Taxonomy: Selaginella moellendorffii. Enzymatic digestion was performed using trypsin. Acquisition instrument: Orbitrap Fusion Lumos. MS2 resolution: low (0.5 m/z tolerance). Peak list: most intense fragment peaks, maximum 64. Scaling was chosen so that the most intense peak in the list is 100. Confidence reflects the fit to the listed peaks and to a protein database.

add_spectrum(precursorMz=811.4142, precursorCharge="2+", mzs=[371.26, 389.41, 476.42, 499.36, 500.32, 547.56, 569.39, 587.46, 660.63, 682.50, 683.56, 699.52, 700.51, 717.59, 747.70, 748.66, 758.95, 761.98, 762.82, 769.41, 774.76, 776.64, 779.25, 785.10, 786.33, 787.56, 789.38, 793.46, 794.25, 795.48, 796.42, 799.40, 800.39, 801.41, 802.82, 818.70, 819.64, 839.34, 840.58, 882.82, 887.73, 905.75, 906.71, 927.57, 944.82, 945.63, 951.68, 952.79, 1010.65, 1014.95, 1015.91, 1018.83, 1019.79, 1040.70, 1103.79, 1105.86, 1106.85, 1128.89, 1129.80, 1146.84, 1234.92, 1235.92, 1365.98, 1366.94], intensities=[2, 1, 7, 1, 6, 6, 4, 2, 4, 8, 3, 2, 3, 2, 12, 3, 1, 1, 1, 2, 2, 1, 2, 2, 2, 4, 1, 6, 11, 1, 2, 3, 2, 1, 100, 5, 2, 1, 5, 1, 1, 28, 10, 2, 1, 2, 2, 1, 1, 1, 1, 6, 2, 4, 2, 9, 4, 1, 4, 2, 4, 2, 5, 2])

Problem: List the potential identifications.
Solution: QQMESISASLASLTR
Probability: 99%

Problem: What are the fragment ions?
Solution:
precursor-H2O²⁺	802.82
y9	905.75
y7	747.70
y9 13C	906.71
y11	1105.86
y4	476.42
y5	547.56
b4-NH3	500.32
y10	1018.83
y13	1365.98
y8	818.70
y6	660.63
y11 13C	1106.85
y12	1234.92
b11-NH3	1129.80
b7-NH3	787.56
y7 13C	748.66
b6-NH3	700.51
b6-H2O	699.52
b3-NH3	371.26
y13 13C	1366.94
y10 13C	1019.79
b11	1146.84
b6	717.59
b5-NH3	587.46
y8 13C	819.64
y12 13C	1235.92